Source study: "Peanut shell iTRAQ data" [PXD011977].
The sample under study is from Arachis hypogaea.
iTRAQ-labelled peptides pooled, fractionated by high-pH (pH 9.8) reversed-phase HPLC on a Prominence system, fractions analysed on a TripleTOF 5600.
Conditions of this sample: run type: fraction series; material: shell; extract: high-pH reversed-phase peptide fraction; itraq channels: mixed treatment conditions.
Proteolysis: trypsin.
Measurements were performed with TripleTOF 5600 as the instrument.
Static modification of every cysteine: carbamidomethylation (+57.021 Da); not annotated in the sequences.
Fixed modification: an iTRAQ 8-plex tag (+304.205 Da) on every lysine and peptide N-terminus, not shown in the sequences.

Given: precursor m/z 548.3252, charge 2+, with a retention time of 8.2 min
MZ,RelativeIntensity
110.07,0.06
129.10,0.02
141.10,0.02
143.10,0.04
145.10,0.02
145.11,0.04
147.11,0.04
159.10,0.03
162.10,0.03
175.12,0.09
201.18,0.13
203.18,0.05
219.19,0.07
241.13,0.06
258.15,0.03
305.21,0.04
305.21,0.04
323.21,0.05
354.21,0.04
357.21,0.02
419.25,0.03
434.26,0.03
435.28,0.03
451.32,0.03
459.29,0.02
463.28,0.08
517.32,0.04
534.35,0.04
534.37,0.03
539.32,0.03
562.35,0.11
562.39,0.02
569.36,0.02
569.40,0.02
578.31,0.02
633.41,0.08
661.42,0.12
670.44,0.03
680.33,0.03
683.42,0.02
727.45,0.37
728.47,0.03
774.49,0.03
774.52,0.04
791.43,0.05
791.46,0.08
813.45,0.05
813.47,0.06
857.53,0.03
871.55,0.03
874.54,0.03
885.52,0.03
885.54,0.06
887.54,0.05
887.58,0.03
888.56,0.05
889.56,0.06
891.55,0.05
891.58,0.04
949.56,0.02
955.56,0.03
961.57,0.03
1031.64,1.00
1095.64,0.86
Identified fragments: {"y_1": 175.12, "tag ion": 305.21, "a_2": 435.28, "b_2": 463.28, "a_3": 534.35, "precursor-H2O++": 539.32, "b_3": 562.35, "b_4": 661.42, "b_5": 774.49, "precursor": 1095.64}
Possible identities:
- GTVVLM[Oxidation]R: fairly confident, 90%
Calculated mass: 1094.6425 Da
Mass error: -6.0 ppm
Explained intensity: 30%
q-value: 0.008
Neutral mass: 1094.636 Da
Residues whose order the peaks leave open: G1-T2